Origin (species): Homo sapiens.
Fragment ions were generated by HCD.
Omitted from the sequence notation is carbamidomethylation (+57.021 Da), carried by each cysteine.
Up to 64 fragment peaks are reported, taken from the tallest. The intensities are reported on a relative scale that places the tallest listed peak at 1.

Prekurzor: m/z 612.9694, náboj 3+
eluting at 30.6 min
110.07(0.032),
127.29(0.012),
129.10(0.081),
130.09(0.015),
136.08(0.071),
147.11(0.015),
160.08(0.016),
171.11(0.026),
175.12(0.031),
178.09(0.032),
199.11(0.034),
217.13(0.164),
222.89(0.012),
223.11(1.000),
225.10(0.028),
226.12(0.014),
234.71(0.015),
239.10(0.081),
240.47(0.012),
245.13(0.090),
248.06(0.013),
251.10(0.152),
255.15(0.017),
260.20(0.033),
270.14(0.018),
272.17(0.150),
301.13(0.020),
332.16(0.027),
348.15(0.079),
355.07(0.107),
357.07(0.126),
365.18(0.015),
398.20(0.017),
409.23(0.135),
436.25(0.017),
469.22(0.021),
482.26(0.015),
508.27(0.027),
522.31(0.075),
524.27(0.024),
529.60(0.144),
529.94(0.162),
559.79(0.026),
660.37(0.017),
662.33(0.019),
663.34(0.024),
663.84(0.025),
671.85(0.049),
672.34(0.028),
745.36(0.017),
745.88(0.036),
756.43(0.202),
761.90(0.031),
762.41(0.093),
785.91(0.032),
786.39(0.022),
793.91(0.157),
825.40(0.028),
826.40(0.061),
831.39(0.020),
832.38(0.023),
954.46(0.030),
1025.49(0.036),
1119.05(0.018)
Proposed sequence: SYPFSHSM[Oxidation]KPHLHPR
Chance of being right: 99%
Chemical formula: C83H121N25O21S
Calculated monoisotopic mass: 1835.8890 Da
Precursor mass error: -1.4 ppm
Intensity explained: 68%
Backbone bonds with an ion: 9 of 14
Explained peaks:
m/z 223.11: a2
m/z 756.43: y6
m/z 217.13: internal PF-CO
m/z 529.94: y13³⁺ M+1
m/z 793.91: y13²⁺
m/z 251.10: b2
m/z 272.17: y2
m/z 529.60: y13³⁺
m/z 409.23: y3
m/z 245.13: internal PF
m/z 348.15: b3
m/z 522.31: y4
m/z 136.08: imm(Y)
m/z 671.85: y11²⁺
m/z 110.07: imm(H)
m/z 175.12: y1
m/z 761.90: y13-CH4SO²⁺
m/z 225.10: internal SH
m/z 332.16: internal PFS
m/z 559.79: y9²⁺
m/z 469.22: internal PFSH
m/z 255.15: y2-NH3